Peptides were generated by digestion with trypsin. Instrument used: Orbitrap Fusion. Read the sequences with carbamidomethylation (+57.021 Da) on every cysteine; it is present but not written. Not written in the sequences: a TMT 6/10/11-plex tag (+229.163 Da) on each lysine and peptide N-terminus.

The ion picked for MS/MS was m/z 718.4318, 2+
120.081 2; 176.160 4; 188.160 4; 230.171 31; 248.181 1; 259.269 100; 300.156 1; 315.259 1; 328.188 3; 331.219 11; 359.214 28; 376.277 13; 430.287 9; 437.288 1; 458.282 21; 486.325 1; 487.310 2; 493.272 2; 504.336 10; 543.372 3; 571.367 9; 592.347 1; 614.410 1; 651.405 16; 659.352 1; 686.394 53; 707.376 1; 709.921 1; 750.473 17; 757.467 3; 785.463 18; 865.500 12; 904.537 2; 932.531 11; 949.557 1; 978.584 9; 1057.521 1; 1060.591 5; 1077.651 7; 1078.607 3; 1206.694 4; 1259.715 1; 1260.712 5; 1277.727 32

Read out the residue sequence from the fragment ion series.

Neutral precursor mass: 1434.849 Da, from m/z 718.4318 at charge 2+.

y ladder, read from the C-terminal end, beginning with water plus a proton (19.018):
y1 376.277: +357.259 = K(+229.16)
y2 504.336: +128.059 = Q
y3 651.405: +147.069 = F
y4 750.473: +99.068 = V
y5 865.500: +115.027 = D
y6 978.584: +113.084 = L/I
y7 1077.651: +99.067 = V
Gap between the last y ion and the whole peptide (MH+): 358.21 = E with the terminal +229.16

In the b series, reading runs from the N-terminus and begins at a proton (1.007):
b1 359.214: +358.207 = E with the terminal +229.16
b2 458.282: +99.068 = V
b3 571.367: +113.085 = L/I
b4 686.394: +115.027 = D
b5 785.463: +99.069 = V
b6 932.531: +147.068 = F
b7 1060.591: +128.060 = Q
The last b ion falls 357.25 short of MH+ minus water, which corresponds to K(+229.16)

The match is EVIDVFQK (calculated mass 1434.849 Da). The ladders do not distinguish L from I.

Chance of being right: 99%
Peak assignments: 120.08 immonium F; 230.17 tag ion; 328.19 int(VID); 331.22 a1; 359.21 b1; 376.28 y1; 430.29 a2; 458.28 b2; 486.33 y2-H2O; 487.31 y2-NH3; 504.34 y2; 543.37 a3; 571.37 b3; 651.41 y3; 686.39 b4; 709.92 precursor-NH3++; 750.47 y4; 757.47 a5; 785.46 b5; 865.50 y5; 904.54 a6; 932.53 b6; 978.58 y6; 1060.59 b7; 1077.65 y7